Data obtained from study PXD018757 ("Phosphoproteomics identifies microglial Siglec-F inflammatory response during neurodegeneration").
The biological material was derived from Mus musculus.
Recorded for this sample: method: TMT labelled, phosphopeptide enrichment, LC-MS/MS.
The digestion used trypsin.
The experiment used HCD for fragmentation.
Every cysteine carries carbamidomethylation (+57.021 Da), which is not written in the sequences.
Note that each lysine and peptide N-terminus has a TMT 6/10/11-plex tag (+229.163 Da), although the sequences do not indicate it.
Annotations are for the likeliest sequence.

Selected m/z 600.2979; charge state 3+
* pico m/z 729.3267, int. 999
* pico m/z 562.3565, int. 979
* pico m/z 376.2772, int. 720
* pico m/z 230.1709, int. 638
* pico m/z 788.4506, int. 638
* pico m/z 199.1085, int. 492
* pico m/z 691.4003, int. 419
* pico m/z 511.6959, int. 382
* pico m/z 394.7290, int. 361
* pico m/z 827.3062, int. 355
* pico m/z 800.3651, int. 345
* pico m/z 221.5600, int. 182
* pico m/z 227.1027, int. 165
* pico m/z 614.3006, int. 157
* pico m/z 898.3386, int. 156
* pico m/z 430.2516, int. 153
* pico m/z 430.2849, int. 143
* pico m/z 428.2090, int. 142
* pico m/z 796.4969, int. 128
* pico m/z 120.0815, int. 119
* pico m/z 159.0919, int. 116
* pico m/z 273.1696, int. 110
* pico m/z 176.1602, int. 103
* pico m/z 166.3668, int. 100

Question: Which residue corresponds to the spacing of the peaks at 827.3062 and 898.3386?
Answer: Spacing 71.0324 -> alanine (A), residue mass 71.0371.

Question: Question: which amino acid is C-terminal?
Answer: K = lysine.

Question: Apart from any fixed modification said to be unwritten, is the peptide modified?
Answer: Yes, specifically phosphorylation on S4.

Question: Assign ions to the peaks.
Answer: W immonium = 159.0919, internal PE-CO = 199.1085, internal PE = 227.1027, intact tag = 230.1709, y2-NH3^2+ = 273.1696, y1 = 376.2772, y4^2+ = 394.7290, b2 = 430.2516, y2 = 562.3565, b4-H3PO4 = 614.3006, y3 = 691.4003, b5-H3PO4 = 729.3267, y4 = 788.4506, b6-H3PO4 = 800.3651, b5 = 827.3062, b6 = 898.3386

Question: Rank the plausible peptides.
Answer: AEDS(+79.97)DAIPEWK
P(correct): 0.99
Runners-up: none found

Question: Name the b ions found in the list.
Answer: b2, b5 and b6.

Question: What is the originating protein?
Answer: Ankyrin-1 (Ank1, Q02357), residues 1586 to 1596.

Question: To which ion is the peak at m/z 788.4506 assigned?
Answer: You are looking at y4 at m/z 788.4506, which corresponds to the last 4 residues (PEWK), charge 1+.